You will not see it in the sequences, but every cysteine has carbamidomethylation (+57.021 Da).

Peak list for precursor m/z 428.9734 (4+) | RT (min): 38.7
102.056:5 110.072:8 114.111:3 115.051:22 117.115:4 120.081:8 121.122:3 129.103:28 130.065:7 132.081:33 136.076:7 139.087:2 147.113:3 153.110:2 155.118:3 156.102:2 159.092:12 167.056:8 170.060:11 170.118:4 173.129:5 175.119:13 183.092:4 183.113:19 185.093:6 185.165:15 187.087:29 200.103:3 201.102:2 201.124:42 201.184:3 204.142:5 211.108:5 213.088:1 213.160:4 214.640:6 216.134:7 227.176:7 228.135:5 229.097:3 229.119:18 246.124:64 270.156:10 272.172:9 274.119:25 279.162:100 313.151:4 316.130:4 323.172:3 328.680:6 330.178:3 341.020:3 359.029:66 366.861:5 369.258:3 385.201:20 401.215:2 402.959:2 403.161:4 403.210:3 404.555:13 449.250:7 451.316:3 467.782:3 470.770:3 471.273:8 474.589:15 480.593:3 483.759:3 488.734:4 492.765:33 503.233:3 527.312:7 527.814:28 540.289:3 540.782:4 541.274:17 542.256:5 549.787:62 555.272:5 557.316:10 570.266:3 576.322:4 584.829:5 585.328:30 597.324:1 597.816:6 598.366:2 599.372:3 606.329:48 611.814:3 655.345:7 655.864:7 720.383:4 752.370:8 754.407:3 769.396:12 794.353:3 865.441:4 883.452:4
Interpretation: SWEVINSKPDERPR
P(correct): 99%
Modifications: none
Monoisotopic mass: 1711.8642 Da
Precursor error: +0.2 ppm
Share of listed intensity explained: 56%
Bonds covered: 11 of 13
Protein's organism: Homo sapiens
Observed mass: 1711.864 Da
Residues whose order the peaks leave open: S1-W2, P9-D10
Explained peaks:
ion	m/z
immonium E	102.056
immonium W	159.092
y1	175.119
internal-PD-28	185.093
internal-VI-28	185.165
internal-EV-28	201.124
internal-EV-18	211.108
internal-PD	213.088
internal-VI	213.160
y3^2+	214.640
internal-SK	216.134
internal-IN	228.135
internal-EV	229.119
a2	246.124
y4-18^2+	270.156
y2	272.172
b2	274.119
y4^2+	279.162
internal-WE	316.130
internal-NSK	330.178
y9^3+	366.861
y6^2+	385.201
b3	403.161
y10^3+	404.555
y7^2+	449.250
y12^3+	480.593
y8-18^2+	483.759
y8^2+	492.765
y4-17	540.289
y9-18^2+	540.782
y9-17^2+	541.274
y9^2+	549.787
y4	557.316
y10-18^2+	597.324
y10-17^2+	597.816
y10^2+	606.329
y11^2+	655.864
y12^2+	720.383
y6-17	752.370
y6	769.396

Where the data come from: Origin (species): Homo sapiens. For these spectra the fragmentation method was HCD.